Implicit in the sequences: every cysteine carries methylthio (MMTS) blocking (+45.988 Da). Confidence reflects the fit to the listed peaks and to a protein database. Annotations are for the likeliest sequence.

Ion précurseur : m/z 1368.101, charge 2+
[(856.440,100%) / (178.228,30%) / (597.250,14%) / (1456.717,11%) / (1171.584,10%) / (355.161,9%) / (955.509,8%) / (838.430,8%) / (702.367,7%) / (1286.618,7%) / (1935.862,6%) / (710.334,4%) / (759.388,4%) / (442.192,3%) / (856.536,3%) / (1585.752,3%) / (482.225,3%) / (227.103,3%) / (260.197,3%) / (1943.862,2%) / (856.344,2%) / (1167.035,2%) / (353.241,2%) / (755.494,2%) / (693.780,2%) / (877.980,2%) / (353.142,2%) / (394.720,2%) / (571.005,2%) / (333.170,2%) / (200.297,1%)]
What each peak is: [(227.103, "internal PE"), (260.197, "y2"), (355.161, "internal PEQ"), (442.192, "internal SPEQ"), (482.225, "internal PGPTE"), (597.250, "internal PGPTED"), (702.367, "y6"), (759.388, "y7"), (838.430, "y8-H2O"), (856.440, "y8"), (955.509, "y9"), (1171.584, "y11"), (1286.618, "y12"), (1456.717, "y14"), (1585.752, "y15")]
Peptide: ASNSPEQSSCLEGLDSEVPGPTEDLK [very likely, 90%]
PTMs: only the fixed ones; Calculated mass: 2734.1950 Da; Explained intensity: 74%; Backbone bonds with an ion: 9 of 25; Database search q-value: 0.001; Organism: Mus musculus; Observed mass: 2734.187 Da

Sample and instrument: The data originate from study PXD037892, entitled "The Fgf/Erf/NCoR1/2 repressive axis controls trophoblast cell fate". The material is from Mus musculus. Recorded for this sample: strain: TSGFP trophoblast stem cell line; material: trophoblast stem cells; genotype: Tbl1x-3xFlag overexpression; treatment: PD0325901; dose: 3 µM; extract: anti-FLAG co-immunoprecipitation of nuclear extract, on-bead digest; method: Orbitrap Fusion Lumos. The proteins had been digested by trypsin. Fragmentation method: HCD.